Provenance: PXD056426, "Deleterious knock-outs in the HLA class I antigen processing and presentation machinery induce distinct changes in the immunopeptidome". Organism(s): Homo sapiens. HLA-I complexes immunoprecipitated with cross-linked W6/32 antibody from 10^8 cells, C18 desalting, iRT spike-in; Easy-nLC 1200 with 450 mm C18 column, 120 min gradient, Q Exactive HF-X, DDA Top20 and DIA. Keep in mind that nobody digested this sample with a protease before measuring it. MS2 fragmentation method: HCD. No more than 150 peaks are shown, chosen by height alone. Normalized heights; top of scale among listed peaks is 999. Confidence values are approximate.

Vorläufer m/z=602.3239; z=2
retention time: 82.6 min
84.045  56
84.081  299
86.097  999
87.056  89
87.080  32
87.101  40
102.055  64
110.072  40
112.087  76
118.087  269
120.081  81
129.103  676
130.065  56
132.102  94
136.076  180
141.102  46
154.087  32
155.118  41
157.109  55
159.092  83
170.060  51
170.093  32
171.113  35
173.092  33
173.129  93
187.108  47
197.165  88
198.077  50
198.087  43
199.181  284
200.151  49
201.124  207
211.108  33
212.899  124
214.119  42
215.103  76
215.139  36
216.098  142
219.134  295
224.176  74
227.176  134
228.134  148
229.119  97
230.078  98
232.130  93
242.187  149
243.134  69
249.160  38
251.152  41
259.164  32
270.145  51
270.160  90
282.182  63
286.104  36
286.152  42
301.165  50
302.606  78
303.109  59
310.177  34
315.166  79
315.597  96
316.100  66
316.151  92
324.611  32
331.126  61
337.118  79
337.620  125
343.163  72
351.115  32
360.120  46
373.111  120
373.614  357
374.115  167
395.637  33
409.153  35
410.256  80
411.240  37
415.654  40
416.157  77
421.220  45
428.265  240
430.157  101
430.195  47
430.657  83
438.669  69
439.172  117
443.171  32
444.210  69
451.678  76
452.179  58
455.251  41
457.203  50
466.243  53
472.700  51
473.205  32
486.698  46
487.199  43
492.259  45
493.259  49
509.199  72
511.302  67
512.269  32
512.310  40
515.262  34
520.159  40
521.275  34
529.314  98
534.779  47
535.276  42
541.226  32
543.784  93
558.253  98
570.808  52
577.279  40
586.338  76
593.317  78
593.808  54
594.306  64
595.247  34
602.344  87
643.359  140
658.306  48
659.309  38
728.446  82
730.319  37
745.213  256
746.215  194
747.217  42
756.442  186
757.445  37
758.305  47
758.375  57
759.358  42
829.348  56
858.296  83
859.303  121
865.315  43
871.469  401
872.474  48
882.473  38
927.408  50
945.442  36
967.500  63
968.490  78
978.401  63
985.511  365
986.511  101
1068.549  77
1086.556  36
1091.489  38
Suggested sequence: KLWTGGLDNTV (prob. 0.99)
PTMs: none | Formula: C54H86N14O17 | Calculated monoisotopic mass: 1202.6295 Da | Explained intensity: 47% | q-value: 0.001 | Neutral mass: 1202.633 Da | Stretches of unproven order: K1-L2
Assignments:
mz,ion
118.087,y1
219.134,y2
242.187,b2
428.265,b3
529.314,b4
586.338,b5
643.359,b6
756.442,b7
871.469,b8
985.511,b9
493.259,b9(2+)
1086.556,b10
543.784,b10(2+)
201.124,y2-H2O
315.166,y3-H2O
316.151,y3-NH3
430.195,y4-H2O
658.306,y7-NH3
758.375,y8-H2O
759.358,y8-NH3
945.442,y9-NH3
224.176,b2-H2O
410.256,b3-H2O
411.240,b3-NH3
511.302,b4-H2O
967.500,b9-H2O
968.490,b9-NH3
1068.549,b10-H2O
534.779,b10-H2O(2+)
728.446,a7
593.317,precursor-H2O(2+)
593.808,precursor-NH3(2+)
171.113,int GL
198.087,int NT-H2O
216.098,int NT
228.134,int GGL
229.119,int LD
230.078,int DN
331.126,int DNT
343.163,int LDN
444.210,int LDNT
84.081,imm. K-NH3
86.097,imm. L/I
87.056,imm. N
159.092,imm. W
87.101,imm. L/I M+1
512.310,b4-H2O M+1
535.276,b10-H2O(2+) M+1
594.306,precursor-NH3(2+) M+1
659.309,y7-NH3 M+1
757.445,b7 M+1
872.474,b8 M+1
986.511,b9 M+1